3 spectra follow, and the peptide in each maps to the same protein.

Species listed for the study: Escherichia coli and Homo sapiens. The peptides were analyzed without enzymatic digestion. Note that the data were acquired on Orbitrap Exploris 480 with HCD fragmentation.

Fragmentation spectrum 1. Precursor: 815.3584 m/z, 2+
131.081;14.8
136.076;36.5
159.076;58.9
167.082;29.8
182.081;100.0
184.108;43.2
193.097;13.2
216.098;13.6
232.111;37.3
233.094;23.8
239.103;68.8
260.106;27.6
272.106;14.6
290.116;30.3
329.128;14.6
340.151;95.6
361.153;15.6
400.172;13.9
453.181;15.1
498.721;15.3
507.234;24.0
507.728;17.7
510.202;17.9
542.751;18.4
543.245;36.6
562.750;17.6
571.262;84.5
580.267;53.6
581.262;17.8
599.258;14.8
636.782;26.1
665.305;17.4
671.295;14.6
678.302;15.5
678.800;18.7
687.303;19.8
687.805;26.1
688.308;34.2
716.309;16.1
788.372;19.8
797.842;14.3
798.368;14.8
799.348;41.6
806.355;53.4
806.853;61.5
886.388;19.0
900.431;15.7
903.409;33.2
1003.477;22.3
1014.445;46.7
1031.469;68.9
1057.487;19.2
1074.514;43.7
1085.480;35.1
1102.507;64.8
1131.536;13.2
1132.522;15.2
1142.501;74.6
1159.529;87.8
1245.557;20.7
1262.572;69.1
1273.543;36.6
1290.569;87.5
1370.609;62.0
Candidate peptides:
  QMGTNRGASQAGMTGY (99%)
Peak assignments:
131.081;14.8 internal GT-CO
136.076;36.5 imm(Y)
159.076;58.9 internal GT
167.082;29.8 unknown
182.081;100.0 y1
184.108;43.2 unknown
193.097;13.2 unknown
216.098;13.6 internal TN
232.111;37.3 a2
233.094;23.8 internal MT
239.103;68.8 y2
260.106;27.6 b2
272.106;14.6 internal MGT-H2O
290.116;30.3 internal MGT
329.128;14.6 unknown
340.151;95.6 y3
361.153;15.6 internal AGMT
400.172;13.9 unknown
453.181;15.1 y4-H2O
498.721;15.3 unknown
507.234;24.0 b10-H2O(2+)
507.728;17.7 b10-NH3(2+)
510.202;17.9 y5-H2O
542.751;18.4 b11-H2O(2+)
543.245;36.6 b11-NH3(2+)
562.750;17.6 unknown
571.262;84.5 b12-H2O(2+)
580.267;53.6 b12(2+)
581.262;17.8 unknown
599.258;14.8 unknown
636.782;26.1 b13-H2O(2+)
665.305;17.4 unknown
671.295;14.6 b6-NH3
678.302;15.5 unknown
678.800;18.7 unknown
687.303;19.8 b14-H2O(2+)
687.805;26.1 b14-NH3(2+)
688.308;34.2 b14-NH3(2+)+i
716.309;16.1 b15-NH3(2+)
788.372;19.8 unknown
797.842;14.3 unknown
798.368;14.8 b8-H2O
799.348;41.6 b8-NH3
806.355;53.4 precursor-H2O(2+)
806.853;61.5 precursor-NH3(2+)
886.388;19.0 b9-NH3
900.431;15.7 unknown
903.409;33.2 b9
1003.477;22.3 a10
1014.445;46.7 b10-NH3
1031.469;68.9 b10
1057.487;19.2 unknown
1074.514;43.7 a11
1085.480;35.1 b11-NH3
1102.507;64.8 b11
1131.536;13.2 a12
1132.522;15.2 unknown
1142.501;74.6 b12-NH3
1159.529;87.8 b12
1245.557;20.7 unknown
1262.572;69.1 a13
1273.543;36.6 b13-NH3
1290.569;87.5 b13
1370.609;62.0 y14

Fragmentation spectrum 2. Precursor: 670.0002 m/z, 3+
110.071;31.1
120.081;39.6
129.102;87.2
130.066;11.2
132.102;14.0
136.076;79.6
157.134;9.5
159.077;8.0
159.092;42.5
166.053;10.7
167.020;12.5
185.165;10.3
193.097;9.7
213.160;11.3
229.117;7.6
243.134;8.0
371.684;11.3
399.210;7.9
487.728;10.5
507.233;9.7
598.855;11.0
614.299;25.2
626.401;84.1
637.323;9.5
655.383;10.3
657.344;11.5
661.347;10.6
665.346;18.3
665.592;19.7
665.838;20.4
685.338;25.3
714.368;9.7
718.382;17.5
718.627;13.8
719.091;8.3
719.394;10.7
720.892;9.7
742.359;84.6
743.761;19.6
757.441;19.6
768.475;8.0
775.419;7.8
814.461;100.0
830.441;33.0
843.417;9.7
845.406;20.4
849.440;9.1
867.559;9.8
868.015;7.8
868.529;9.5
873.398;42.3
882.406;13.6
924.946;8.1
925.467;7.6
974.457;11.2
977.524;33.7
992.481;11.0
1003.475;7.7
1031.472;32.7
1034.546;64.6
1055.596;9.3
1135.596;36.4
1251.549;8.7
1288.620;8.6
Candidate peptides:
  NRGASQAGMTGYGMPRQIL (99%)
Peak assignments:
110.071;31.1 unknown
120.081;39.6 unknown
129.102;87.2 unknown
130.066;11.2 unknown
132.102;14.0 y1
136.076;79.6 imm(Y)
157.134;9.5 unknown
159.077;8.0 internal AS
159.092;42.5 unknown
166.053;10.7 unknown
167.020;12.5 unknown
185.165;10.3 unknown
193.097;9.7 unknown
213.160;11.3 unknown
229.117;7.6 unknown
243.134;8.0 unknown
371.684;11.3 b8(2+)
399.210;7.9 b4
487.728;10.5 b10(2+)
507.233;9.7 b11-H2O(2+)
598.855;11.0 unknown
614.299;25.2 b6
626.401;84.1 y5
637.323;9.5 unknown
655.383;10.3 unknown
657.344;11.5 a7
661.347;10.6 unknown
665.346;18.3 unknown
665.592;19.7 unknown
665.838;20.4 unknown
685.338;25.3 b7
714.368;9.7 a8
718.382;17.5 unknown
718.627;13.8 unknown
719.091;8.3 unknown
719.394;10.7 unknown
720.892;9.7 unknown
742.359;84.6 b8
743.761;19.6 unknown
757.441;19.6 y6
768.475;8.0 unknown
775.419;7.8 unknown
814.461;100.0 y7
830.441;33.0 unknown
843.417;9.7 unknown
845.406;20.4 a9
849.440;9.1 unknown
867.559;9.8 unknown
868.015;7.8 unknown
868.529;9.5 unknown
873.398;42.3 b9
882.406;13.6 b17(2+)
924.946;8.1 unknown
925.467;7.6 unknown
974.457;11.2 b10
977.524;33.7 y8
992.481;11.0 unknown
1003.475;7.7 a11
1031.472;32.7 b11
1034.546;64.6 y9
1055.596;9.3 unknown
1135.596;36.4 y10
1251.549;8.7 b13
1288.620;8.6 unknown

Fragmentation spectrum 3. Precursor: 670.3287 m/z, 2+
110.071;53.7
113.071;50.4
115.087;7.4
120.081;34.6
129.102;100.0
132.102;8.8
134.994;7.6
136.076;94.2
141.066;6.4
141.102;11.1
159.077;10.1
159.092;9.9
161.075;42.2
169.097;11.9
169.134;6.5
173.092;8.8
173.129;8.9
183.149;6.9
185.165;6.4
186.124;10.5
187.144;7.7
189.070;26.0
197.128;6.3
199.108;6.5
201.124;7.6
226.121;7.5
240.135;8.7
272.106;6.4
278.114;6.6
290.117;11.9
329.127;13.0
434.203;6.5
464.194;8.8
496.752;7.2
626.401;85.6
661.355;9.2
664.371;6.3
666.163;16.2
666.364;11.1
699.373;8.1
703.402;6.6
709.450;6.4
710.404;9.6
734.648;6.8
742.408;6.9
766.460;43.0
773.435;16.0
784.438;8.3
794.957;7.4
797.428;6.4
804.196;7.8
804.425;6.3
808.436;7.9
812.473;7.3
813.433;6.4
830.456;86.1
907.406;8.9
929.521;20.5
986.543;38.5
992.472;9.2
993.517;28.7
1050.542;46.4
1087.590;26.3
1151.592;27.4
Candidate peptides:
  GMTGYGM[Oxidation]PRQIL (99%)
Peak assignments:
110.071;53.7 unknown
113.071;50.4 unknown
115.087;7.4 unknown
120.081;34.6 unknown
129.102;100.0 unknown
132.102;8.8 y1
134.994;7.6 unknown
136.076;94.2 imm(Y)
141.066;6.4 internal TG-H2O
141.102;11.1 unknown
159.077;10.1 internal TG
159.092;9.9 unknown
161.075;42.2 a2
169.097;11.9 unknown
169.134;6.5 unknown
173.092;8.8 unknown
173.129;8.9 unknown
183.149;6.9 unknown
185.165;6.4 unknown
186.124;10.5 unknown
187.144;7.7 unknown
189.070;26.0 b2
197.128;6.3 unknown
199.108;6.5 unknown
201.124;7.6 unknown
226.121;7.5 unknown
240.135;8.7 unknown
272.106;6.4 b3-H2O
278.114;6.6 internal GYG
290.117;11.9 b3
329.127;13.0 b4-H2O
434.203;6.5 unknown
464.194;8.8 unknown
496.752;7.2 unknown
626.401;85.6 y5
661.355;9.2 unknown
664.371;6.3 unknown
666.163;16.2 unknown
666.364;11.1 unknown
699.373;8.1 unknown
703.402;6.6 unknown
709.450;6.4 unknown
710.404;9.6 unknown
734.648;6.8 unknown
742.408;6.9 unknown
766.460;43.0 y7-CH4SO
773.435;16.0 y6
784.438;8.3 unknown
794.957;7.4 unknown
797.428;6.4 unknown
804.196;7.8 unknown
804.425;6.3 unknown
808.436;7.9 unknown
812.473;7.3 unknown
813.433;6.4 y7-NH3
830.456;86.1 y7
907.406;8.9 unknown
929.521;20.5 y8-CH4SO
986.543;38.5 y9-CH4SO
992.472;9.2 unknown
993.517;28.7 y8
1050.542;46.4 y9
1087.590;26.3 y10-CH4SO
1151.592;27.4 y10

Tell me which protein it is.
Transgelin-2 (TAGLN2, P37802, Homo sapiens).

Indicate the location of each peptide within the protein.
QMGTNRGASQAGMTGY (177-192), NRGASQAGMTGYGMPRQIL (181-199), GMTGYGMPRQIL (188-199).

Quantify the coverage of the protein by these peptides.
A total of 23 of 199 residues (12%).